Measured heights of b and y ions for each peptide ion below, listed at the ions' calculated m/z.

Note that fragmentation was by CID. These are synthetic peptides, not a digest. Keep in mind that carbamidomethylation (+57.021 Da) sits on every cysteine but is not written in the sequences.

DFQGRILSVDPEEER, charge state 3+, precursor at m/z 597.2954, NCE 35
ion 175.119: 1 (y1) | ion 217.106: 1 (y3^2) | ion 263.103: 6 (b2) |
ion 281.627: 1 (y4^2) | ion 304.162: 4 (y2) | ion 330.153: 39 (y5^2) |
ion 359.188: 3 (b6^2) | ion 387.667: 23 (y6^2) | ion 391.161: 6 (b3) |
ion 415.730: 21 (b7^2) | ion 433.204: 5 (y3) | ion 437.201: 9 (y7^2) |
ion 448.183: 1 (b4) | ion 459.246: 13 (b8^2) | ion 480.717: 16 (y8^2) |
ion 508.780: 36 (b9^2) | ion 537.259: 5 (y9^2) | ion 562.247: 10 (y4) |
ion 566.293: 58 (b10^2) | ion 604.284: 4 (b5) | ion 614.820: 2 (b11^2) |
ion 659.299: 100 (y5) | ion 671.852: 2 (y11^2) | ion 679.341: 1 (b12^2) |
ion 700.362: 45 (y12^2) | ion 717.368: 13 (b6) | ion 743.862: 3 (b13^2) |
ion 764.392: 52 (y13^2) | ion 774.326: 70 (y6) | ion 808.384: 2 (b14^2) |
ion 830.452: 29 (b7) | ion 873.395: 10 (y7) | ion 917.484: 10 (b8) |
ion 960.427: 29 (y8) | ion 1016.552: 8 (b9) | ion 1073.511: 1 (y9) |
ion 1131.579: 15 (b10) | ion 1186.595: 1 (y10)

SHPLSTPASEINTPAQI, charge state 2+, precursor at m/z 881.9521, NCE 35
ion 260.160: 2 (y2) | ion 322.151: 1 (b3) | ion 331.198: 1 (y3) |
ion 396.206: 1 (b8^2) | ion 428.250: 48 (y4) | ion 435.235: 6 (b4) |
ion 504.243: 2 (b10^2) | ion 522.267: 3 (b5) | ion 529.298: 12 (y5) |
ion 560.785: 1 (b11^2) | ion 617.807: 1 (b12^2) | ion 623.315: 14 (b6) |
ion 643.341: 8 (y6) | ion 668.331: 3 (b13^2) | ion 716.857: 2 (b14^2) |
ion 720.367: 1 (b7) | ion 752.376: 8 (b15^2) | ion 756.425: 8 (y7) |
ion 791.405: 10 (b8) | ion 816.405: 52 (b16^2) | ion 878.437: 1 (b9) |
ion 885.468: 1 (y8) | ion 972.500: 4 (y9) | ion 1007.479: 18 (b10) |
ion 1043.537: 1 (y10) | ion 1120.563: 37 (b11) | ion 1140.589: 30 (y11) |
ion 1234.606: 27 (b12) | ion 1241.637: 5 (y12) | ion 1328.669: 3 (y13) |
ion 1335.654: 100 (b13) | ion 1432.707: 1 (b14) | ion 1441.753: 1 (y14) |
ion 1503.744: 13 (b15) | ion 1538.806: 3 (y15) | ion 1631.802: 1 (b16)

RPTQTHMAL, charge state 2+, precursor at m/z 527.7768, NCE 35
ion 203.139: 5 (y2) | ion 236.123: 1 (y4^2) | ion 242.137: 1 (b4^2) |
ion 254.161: 5 (b2) | ion 334.180: 3 (y3) | ion 355.209: 1 (b3) |
ion 361.191: 36 (b6^2) | ion 401.200: 1 (y7^2) | ion 426.711: 63 (b7^2) |
ion 449.726: 5 (y8^2) | ion 462.229: 100 (b8^2) | ion 471.238: 14 (y4) |
ion 483.267: 5 (b4) | ion 572.286: 1 (y5) | ion 584.315: 4 (b5) |
ion 700.345: 1 (y6) | ion 721.374: 20 (b6) | ion 801.392: 1 (y7) |
ion 852.414: 3 (b7) | ion 898.445: 1 (y8) | ion 923.452: 1 (b8)

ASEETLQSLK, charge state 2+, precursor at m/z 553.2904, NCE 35
ion 159.076: 3 (b2) | ion 260.197: 9 (y2) | ion 288.119: 8 (b3) |
ion 345.213: 3 (y6^2) | ion 347.229: 100 (y3) | ion 409.735: 2 (y7^2) |
ion 417.162: 22 (b4) | ion 474.256: 48 (y8^2) | ion 475.287: 80 (y4) |
ion 518.209: 55 (b5) | ion 588.372: 54 (y5) | ion 631.293: 31 (b6) |
ion 689.419: 79 (y6) | ion 759.352: 46 (b7) | ion 818.462: 72 (y7) |
ion 846.384: 9 (b8) | ion 947.504: 43 (y8) | ion 959.468: 22 (b9) |
ion 1034.536: 2 (y9)

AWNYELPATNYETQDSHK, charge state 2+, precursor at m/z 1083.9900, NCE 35
ion 371.204: 2 (y3) | ion 372.167: 2 (b3) | ion 486.231: 1 (y4) |
ion 535.230: 2 (b4) | ion 561.247: 1 (y9^2) | ion 611.770: 1 (y10^2) |
ion 614.289: 1 (y5) | ion 647.289: 3 (y11^2) | ion 664.273: 5 (b5) |
ion 695.815: 3 (y12^2) | ion 715.337: 7 (y6) | ion 752.357: 2 (y13^2) |
ion 777.357: 10 (b6) | ion 816.879: 1 (y14^2) | ion 844.380: 4 (y7) |
ion 874.409: 1 (b7) | ion 898.410: 5 (y15^2) | ion 945.446: 2 (b8) |
ion 955.432: 4 (y16^2) | ion 1007.443: 4 (y8) | ion 1046.494: 2 (b9) |
ion 1048.471: 1 (y17^2) | ion 1121.486: 7 (y9) | ion 1160.537: 1 (b10) |
ion 1222.533: 6 (y10) | ion 1293.571: 3 (y11) | ion 1323.600: 1 (b11) |
ion 1390.623: 100 (y12) | ion 1452.643: 2 (b12) | ion 1503.707: 19 (y13) |
ion 1553.691: 1 (b13) | ion 1632.750: 4 (y14) | ion 1681.749: 1 (b14) |
ion 1795.813: 2 (y15) | ion 1796.776: 2 (b15) | ion 1883.808: 1 (b16) |
ion 1909.856: 1 (y16)

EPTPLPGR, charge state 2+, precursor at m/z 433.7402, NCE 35
ion 175.119: 5 (y1) | ion 227.103: 1 (b2) | ion 232.140: 4 (y2) |
ion 270.169: 15 (y5^2) | ion 320.692: 23 (y6^2) | ion 328.150: 3 (b3) |
ion 329.193: 100 (y3) | ion 369.219: 1 (y7^2) | ion 442.277: 2 (y4) |
ion 539.330: 17 (y5) | ion 635.340: 1 (b6) | ion 640.378: 3 (y6) |
ion 692.361: 1 (b7) | ion 737.430: 1 (y7)

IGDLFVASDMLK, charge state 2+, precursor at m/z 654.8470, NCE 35
ion 260.197: 3 (y2) | ion 286.140: 26 (b3) | ion 382.205: 1 (y7^2) |
ion 391.237: 7 (y3) | ion 399.224: 17 (b4) | ion 455.739: 1 (y8^2) |
ion 506.264: 15 (y4) | ion 512.281: 1 (y9^2) | ion 546.292: 40 (b5) |
ion 569.794: 1 (y10^2) | ion 593.296: 40 (y5) | ion 598.305: 1 (y11^2) |
ion 645.361: 48 (b6) | ion 664.333: 74 (y6) | ion 716.398: 16 (b7) |
ion 763.402: 100 (y7) | ion 803.430: 4 (b8) | ion 910.470: 84 (y8) |
ion 918.457: 5 (b9) | ion 1023.554: 9 (y9) | ion 1049.497: 4 (b10) |
ion 1138.581: 7 (y10) | ion 1162.581: 9 (b11) | ion 1195.603: 8 (y11)

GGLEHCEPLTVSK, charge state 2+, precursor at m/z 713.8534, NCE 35
ion 228.134: 2 (b3) | ion 234.145: 23 (y2) | ion 322.703: 1 (y6^2) |
ion 333.213: 17 (y3) | ion 357.177: 2 (b4) | ion 387.224: 1 (y7^2) |
ion 392.158: 1 (b7^2) | ion 434.261: 22 (y4) | ion 440.685: 3 (b8^2) |
ion 467.239: 5 (y8^2) | ion 494.236: 38 (b5) | ion 497.227: 2 (b9^2) |
ion 535.769: 100 (y9^2) | ion 547.750: 17 (b10^2) | ion 597.285: 5 (b11^2) |
ion 600.290: 15 (y10^2) | ion 640.801: 6 (b12^2) | ion 644.398: 77 (y6) |
ion 654.266: 26 (b6) | ion 656.832: 12 (y11^2) | ion 685.343: 12 (y12^2) |
ion 773.440: 32 (y7) | ion 783.309: 66 (b7) | ion 880.362: 3 (b8) |
ion 933.471: 87 (y8) | ion 993.446: 29 (b9) | ion 1070.530: 43 (y9) |
ion 1094.494: 27 (b10) | ion 1193.562: 57 (b11) | ion 1199.573: 6 (y10) |
ion 1280.594: 16 (b12) | ion 1369.678: 1 (y12)

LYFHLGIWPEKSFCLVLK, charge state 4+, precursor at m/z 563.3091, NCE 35
ion 180.136: 1 (y3^2) | ion 260.197: 2 (y2) | ion 277.155: 8 (b2) |
ion 281.145: 1 (b4^2) | ion 316.694: 1 (y5^2) | ion 332.197: 1 (y8^3) |
ion 337.687: 1 (b5^2) | ion 359.265: 2 (y3) | ion 366.197: 1 (b6^2) |
ion 375.211: 1 (y9^3) | ion 390.228: 1 (y6^2) | ion 407.562: 26 (y10^3) |
ion 422.739: 3 (b7^2) | ion 424.223: 1 (b3) | ion 469.588: 17 (y11^3) |
ion 472.349: 2 (y4) | ion 491.263: 2 (b12^3) | ion 497.791: 4 (y8^2) |
ion 507.283: 6 (y12^3) | ion 515.779: 34 (b8^2) | ion 526.290: 5 (y13^3) |
ion 540.285: 4 (b13^3) | ion 561.282: 1 (b4) | ion 562.313: 1 (y9^2) |
ion 563.985: 1 (y14^3) | ion 593.629: 1 (b14^3) | ion 609.671: 5 (y15^3) |
ion 610.839: 71 (y10^2) | ion 628.827: 2 (b10^2) | ion 631.324: 2 (b15^3) |
ion 632.380: 2 (y5) | ion 658.694: 100 (y16^3) | ion 664.346: 2 (b16^3) |
ion 674.366: 2 (b5) | ion 692.874: 1 (b11^2) | ion 702.041: 2 (b17^3) |
ion 703.879: 31 (y11^2) | ion 713.048: 43 (y17^3) | ion 731.388: 7 (b6) |
ion 760.421: 2 (y12^2) | ion 779.448: 2 (y6) | ion 788.931: 5 (y13^2) |
ion 809.924: 1 (b13^2) | ion 844.472: 16 (b7) | ion 845.473: 15 (y14^2) |
ion 866.480: 4 (y7) | ion 889.940: 1 (b14^2) | ion 914.003: 1 (y15^2) |
ion 946.482: 1 (b15^2) | ion 987.537: 1 (y16^2) | ion 994.575: 1 (y8) |
ion 996.016: 1 (b16^2) | ion 1030.551: 4 (b8) | ion 1052.558: 1 (b17^2) |
ion 1069.069: 1 (y17^2) | ion 1123.618: 1 (y9) | ion 1127.604: 1 (b9) |
ion 1220.671: 1 (y10) | ion 1256.646: 1 (b10)

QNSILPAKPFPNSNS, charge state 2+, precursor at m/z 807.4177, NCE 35
ion 243.109: 1 (b2) | ion 307.125: 1 (y3) | ion 330.141: 1 (b3) |
ion 421.168: 1 (y4) | ion 443.225: 4 (b4) | ion 475.277: 1 (b9^2) |
ion 481.241: 1 (y9^2) | ion 518.221: 15 (y5) | ion 529.767: 2 (y10^2) |
ion 548.811: 1 (b10^2) | ion 556.309: 12 (b5) | ion 586.309: 1 (y11^2) |
ion 597.338: 1 (b11^2) | ion 653.362: 1 (b6) | ion 654.359: 3 (b12^2) |
ion 665.289: 1 (y6) | ion 686.367: 1 (y13^2) | ion 697.875: 2 (b13^2) |
ion 724.399: 3 (b7) | ion 743.388: 1 (y14^2) | ion 754.896: 8 (b14^2) |
ion 762.342: 9 (y7) | ion 852.494: 3 (b8) | ion 890.437: 7 (y8) |
ion 949.547: 1 (b9) | ion 961.474: 2 (y9) | ion 1058.526: 100 (y10) |
ion 1096.615: 13 (b10) | ion 1171.611: 20 (y11) | ion 1193.668: 1 (b11) |
ion 1284.695: 3 (y12) | ion 1307.711: 1 (b12) | ion 1371.727: 3 (y13) |
ion 1394.743: 1 (b13) | ion 1485.770: 1 (y14)